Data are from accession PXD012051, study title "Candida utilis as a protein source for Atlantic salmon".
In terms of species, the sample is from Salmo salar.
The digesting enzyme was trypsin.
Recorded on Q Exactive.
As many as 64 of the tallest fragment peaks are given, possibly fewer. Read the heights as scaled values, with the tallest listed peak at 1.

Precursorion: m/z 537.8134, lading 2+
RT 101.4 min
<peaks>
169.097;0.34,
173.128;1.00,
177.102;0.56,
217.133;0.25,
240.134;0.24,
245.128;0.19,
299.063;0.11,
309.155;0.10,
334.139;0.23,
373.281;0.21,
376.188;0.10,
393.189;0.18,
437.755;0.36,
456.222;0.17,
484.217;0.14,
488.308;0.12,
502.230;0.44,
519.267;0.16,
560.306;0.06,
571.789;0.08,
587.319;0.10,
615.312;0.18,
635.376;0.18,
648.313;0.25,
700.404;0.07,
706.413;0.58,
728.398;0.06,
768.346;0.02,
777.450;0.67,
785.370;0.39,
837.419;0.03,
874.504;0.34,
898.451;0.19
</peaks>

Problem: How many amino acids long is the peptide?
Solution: Length: 10 residues.

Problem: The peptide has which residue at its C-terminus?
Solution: Lysine, symbol K.

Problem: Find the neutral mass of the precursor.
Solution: 1073.612 Da; that is (m/z − 1.00728) times 2.

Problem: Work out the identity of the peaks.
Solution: 373.281 is y3, 488.308 is y4, 635.376 is y5, 706.413 is y6, 777.450 is y7, 874.504 is y8, 437.755 is y8^2+, 587.319 is b6, 173.128 is a2, 169.097 is PA internal, 240.134 is PAA internal, 334.139 is AFD internal, 376.188 is FDL internal, 502.230 is PAAFD internal, 615.312 is PAAFDL internal

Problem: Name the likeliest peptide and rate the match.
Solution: SLPAAFDLLK [0.99]

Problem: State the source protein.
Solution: Apolipoprotein B-100 (apoba, A0A1S3SQ44), residues 2021 to 2030.

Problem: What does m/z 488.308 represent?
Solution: m/z 488.308 is due to y4, that is, the last 4 residues (DLLK), charge 1+.

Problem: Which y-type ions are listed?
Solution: y3, y4, y5, y6, y7 and y8.

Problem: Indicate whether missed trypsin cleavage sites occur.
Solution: No missed sites.